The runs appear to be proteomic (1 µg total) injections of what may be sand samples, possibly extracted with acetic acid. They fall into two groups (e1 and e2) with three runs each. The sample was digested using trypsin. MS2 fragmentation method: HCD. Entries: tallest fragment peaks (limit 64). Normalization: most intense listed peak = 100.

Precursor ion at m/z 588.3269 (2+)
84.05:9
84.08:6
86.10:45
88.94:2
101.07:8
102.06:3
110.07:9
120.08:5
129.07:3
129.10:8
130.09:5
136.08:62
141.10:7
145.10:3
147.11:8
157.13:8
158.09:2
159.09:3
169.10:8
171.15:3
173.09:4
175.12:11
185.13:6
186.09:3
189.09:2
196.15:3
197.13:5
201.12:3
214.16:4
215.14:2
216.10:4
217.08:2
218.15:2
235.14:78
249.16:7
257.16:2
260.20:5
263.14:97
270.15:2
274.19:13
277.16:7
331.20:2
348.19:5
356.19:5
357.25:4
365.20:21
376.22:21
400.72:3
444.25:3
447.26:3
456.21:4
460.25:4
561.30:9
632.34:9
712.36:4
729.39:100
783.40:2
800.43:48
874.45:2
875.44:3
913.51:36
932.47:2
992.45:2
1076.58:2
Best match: VYIAPATGEVR
Chance of being right: 0.99
Chemical formula: C53H86N14O16; Calculated mass: 1174.6346 Da; Mass error: +3.9 ppm; Explained intensity: 85%; Bonds covered: 9 of 10; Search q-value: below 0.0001; Precursor neutral mass: 1174.639 Da
Identified fragments:
84.05:9 immonium E-H2O
84.08:6 unassigned
86.10:45 immonium L/I
88.94:2 unassigned
101.07:8 unassigned
102.06:3 immonium E
110.07:9 unassigned
120.08:5 unassigned
129.07:3 unassigned
129.10:8 unassigned
130.09:5 unassigned
136.08:62 immonium Y
141.10:7 int. AP-CO
145.10:3 int. AT-CO
147.11:8 unassigned
157.13:8 int. IA-CO
158.09:2 y1-NH3
159.09:3 unassigned
169.10:8 int. AP
171.15:3 unassigned
173.09:4 int. AT
175.12:11 y1
185.13:6 int. IA
186.09:3 unassigned
189.09:2 unassigned
196.15:3 unassigned
197.13:5 unassigned
201.12:3 unassigned
214.16:4 unassigned
215.14:2 unassigned
216.10:4 unassigned
217.08:2 unassigned
218.15:2 unassigned
235.14:78 a2
249.16:7 int. YI-CO
257.16:2 y2-NH3
260.20:5 unassigned
263.14:97 b2
270.15:2 int. PAT
274.19:13 y2
277.16:7 int. YI
331.20:2 unassigned
348.19:5 int. YIA
356.19:5 y7-H2O²⁺
357.25:4 unassigned
365.20:21 y7²⁺
376.22:21 b3
400.72:3 y8²⁺
444.25:3 unassigned
447.26:3 b4
456.21:4 int. PATGE
460.25:4 y4
561.30:9 y5
632.34:9 y6
712.36:4 y7-NH3
729.39:100 y7
783.40:2 y8-NH3
800.43:48 y8
874.45:2 unassigned
875.44:3 unassigned
913.51:36 y9
932.47:2 unassigned
992.45:2 unassigned
1076.58:2 y10